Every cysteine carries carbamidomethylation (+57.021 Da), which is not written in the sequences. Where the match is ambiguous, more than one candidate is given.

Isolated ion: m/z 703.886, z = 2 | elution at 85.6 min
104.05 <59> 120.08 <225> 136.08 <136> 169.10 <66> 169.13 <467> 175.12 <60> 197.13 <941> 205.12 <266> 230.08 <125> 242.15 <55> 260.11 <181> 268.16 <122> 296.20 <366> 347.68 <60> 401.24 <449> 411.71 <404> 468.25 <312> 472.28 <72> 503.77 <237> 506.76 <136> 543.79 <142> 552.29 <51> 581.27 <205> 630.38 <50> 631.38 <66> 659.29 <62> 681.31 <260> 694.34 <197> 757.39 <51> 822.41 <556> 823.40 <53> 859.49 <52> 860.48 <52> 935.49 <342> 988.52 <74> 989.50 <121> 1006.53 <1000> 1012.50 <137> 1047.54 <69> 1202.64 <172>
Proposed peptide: HESVQLQIAPVVS - almost certain, 99%
Modifications: none | Formula: C62H103N17O20 | Theoretical neutral mass: 1405.7565 Da | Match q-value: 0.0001 | Source protein: Methyl-accepting chemotaxis protein IV (tap, P07018) | Organism: Escherichia coli | Measured neutral mass: 1405.757 Da
Annotated peaks: int(AP) (169.10); int(PV-CO) (169.13); int(PV) (197.13); y2 (205.12); int(QL) (242.15); int(APV) (268.16); int(PVV) (296.20); b6++ (347.68); y4 (401.24); b7++ (411.71); b8++ (468.25); y5 (472.28); b9++ (503.77); b10++ (552.29); b5 (581.27); b6 (694.34); b7 (822.41); b8 (935.49); b9-H2O (988.52); b9-NH3 (989.50); b9 (1006.53); b11 (1202.64)

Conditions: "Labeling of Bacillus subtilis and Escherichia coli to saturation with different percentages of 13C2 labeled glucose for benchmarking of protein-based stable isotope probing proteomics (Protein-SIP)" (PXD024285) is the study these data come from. Species in the dataset: Escherichia coli and Bacillus subtilis subsp. subtilis 6051-HGW. Conditions of this sample: strain: K12; material: cells; medium: M9 minimal medium with glucose; treatment: glucose-2-13C labeling; dose: 0% 13C2 glucose (natural abundance). Enzyme: trypsin. These are HCD spectra acquired on Q Exactive Plus.